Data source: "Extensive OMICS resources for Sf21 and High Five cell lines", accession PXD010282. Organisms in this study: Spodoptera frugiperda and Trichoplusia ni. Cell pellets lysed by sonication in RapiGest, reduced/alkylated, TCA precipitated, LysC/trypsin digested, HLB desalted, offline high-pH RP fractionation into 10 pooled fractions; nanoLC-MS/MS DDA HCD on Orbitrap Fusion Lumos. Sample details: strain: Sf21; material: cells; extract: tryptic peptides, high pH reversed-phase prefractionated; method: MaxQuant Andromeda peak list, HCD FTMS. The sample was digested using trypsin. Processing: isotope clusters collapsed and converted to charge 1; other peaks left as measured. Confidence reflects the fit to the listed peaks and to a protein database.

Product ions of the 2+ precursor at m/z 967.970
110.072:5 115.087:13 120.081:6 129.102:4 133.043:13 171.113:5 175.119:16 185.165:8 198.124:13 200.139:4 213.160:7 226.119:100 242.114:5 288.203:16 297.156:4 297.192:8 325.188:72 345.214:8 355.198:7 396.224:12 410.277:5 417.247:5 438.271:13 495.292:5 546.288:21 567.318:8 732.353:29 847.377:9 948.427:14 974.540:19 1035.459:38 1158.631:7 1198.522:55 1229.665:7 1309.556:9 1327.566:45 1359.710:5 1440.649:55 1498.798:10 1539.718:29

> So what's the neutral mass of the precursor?
Multiplying (m/z − 1.00728) by 2 gives a neutral mass of 1933.925 Da.

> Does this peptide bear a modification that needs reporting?
None.

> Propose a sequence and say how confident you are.
1. VAPQVLEYSTDADEELR (confidence 0.99)

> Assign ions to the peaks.
mz,ion
175.119,y1
288.203,y2
417.247,y3
546.288,y4
732.353,y6
847.377,y7
948.427,y8
1035.459,y9
1198.522,y10
1327.566,y11
1440.649,y12
1539.718,y13
171.113,b2
396.224,b4
495.292,b5
1309.556,y11-H2O
185.165,internal-VL-CO
198.124,internal-PQ-CO
213.160,internal-VL
226.119,internal-PQ
297.156,internal-APQ
325.188,internal-PQV
438.271,internal-PQVL
567.318,internal-PQVLE